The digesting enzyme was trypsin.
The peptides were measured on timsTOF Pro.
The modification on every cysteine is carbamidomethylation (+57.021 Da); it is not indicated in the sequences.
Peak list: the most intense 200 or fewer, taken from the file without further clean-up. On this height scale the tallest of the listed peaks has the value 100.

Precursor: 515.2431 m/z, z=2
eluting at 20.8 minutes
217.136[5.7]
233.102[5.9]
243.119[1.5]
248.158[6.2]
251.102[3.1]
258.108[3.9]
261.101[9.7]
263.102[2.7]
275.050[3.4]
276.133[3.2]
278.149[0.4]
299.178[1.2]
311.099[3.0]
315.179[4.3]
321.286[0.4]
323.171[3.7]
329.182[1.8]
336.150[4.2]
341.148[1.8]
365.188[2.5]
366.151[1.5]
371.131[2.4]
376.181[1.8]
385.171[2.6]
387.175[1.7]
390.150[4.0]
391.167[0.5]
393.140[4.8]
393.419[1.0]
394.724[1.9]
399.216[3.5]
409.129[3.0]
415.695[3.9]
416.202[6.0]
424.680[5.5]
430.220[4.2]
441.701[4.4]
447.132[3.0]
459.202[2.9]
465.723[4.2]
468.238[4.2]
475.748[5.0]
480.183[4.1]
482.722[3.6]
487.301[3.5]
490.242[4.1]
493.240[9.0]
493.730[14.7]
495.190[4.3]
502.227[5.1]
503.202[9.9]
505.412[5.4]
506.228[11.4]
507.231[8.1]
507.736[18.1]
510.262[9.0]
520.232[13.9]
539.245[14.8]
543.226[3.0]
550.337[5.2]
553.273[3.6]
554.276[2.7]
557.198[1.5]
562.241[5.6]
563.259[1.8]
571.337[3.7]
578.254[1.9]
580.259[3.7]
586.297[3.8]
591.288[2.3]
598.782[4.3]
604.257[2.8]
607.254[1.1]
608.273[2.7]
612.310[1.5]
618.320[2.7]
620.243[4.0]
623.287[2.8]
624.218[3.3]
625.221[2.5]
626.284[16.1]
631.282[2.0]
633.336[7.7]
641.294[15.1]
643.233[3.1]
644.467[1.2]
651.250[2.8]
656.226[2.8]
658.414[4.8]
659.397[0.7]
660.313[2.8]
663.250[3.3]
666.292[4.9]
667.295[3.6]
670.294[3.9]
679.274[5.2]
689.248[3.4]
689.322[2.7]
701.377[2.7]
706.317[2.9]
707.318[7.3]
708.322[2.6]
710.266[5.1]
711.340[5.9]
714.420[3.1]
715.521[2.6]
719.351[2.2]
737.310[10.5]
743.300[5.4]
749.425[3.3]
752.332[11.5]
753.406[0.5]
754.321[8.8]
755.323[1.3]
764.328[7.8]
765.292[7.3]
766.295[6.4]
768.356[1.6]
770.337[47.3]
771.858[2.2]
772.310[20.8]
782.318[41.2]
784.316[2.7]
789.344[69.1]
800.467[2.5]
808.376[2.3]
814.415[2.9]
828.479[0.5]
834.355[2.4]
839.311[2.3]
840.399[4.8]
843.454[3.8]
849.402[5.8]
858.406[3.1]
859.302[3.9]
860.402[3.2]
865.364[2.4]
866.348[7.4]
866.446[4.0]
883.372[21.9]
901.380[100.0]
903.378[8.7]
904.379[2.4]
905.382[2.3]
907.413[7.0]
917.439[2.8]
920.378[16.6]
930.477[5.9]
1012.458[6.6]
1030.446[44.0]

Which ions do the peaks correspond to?
248.158,y2
510.262,y4
641.294,y5
770.337,y6
901.380,y7
520.232,b4
782.318,b6
883.372,b7
623.287,y5-18
752.332,y6-18
243.119,b2-17
503.202,b4-17
765.292,b6-17
865.364,b7-18
866.348,b7-17
754.321,a6
506.228,prec-18^2
495.190,int. MFDT
755.323,a6+i
766.295,b6-17+i

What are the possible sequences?
KMEMFDTK, 99%

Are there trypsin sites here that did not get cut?
No cut occurred after K1, so the count is 1.

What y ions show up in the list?
y2, y4, y5, y6 and y7.